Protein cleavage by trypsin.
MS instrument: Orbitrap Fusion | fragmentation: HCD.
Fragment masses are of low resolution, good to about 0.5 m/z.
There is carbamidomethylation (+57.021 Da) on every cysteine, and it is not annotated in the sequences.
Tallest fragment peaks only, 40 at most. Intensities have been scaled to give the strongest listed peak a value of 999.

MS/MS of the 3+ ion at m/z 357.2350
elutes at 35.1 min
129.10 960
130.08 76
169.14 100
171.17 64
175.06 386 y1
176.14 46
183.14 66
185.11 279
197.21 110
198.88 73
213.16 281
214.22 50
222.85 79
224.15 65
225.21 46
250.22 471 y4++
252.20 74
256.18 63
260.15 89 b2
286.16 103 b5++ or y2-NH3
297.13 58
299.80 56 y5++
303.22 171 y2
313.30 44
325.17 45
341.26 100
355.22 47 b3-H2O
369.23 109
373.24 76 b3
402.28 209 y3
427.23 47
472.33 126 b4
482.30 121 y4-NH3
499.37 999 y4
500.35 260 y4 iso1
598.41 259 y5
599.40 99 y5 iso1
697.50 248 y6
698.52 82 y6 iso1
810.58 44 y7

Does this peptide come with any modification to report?
No, none to report.

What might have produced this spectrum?
MKIVVPVKR
Certainty: 98%
Other possibilities: -

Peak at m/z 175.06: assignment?
The identity of the m/z 175.06 peak is y1: the last residue (R), charge 1+.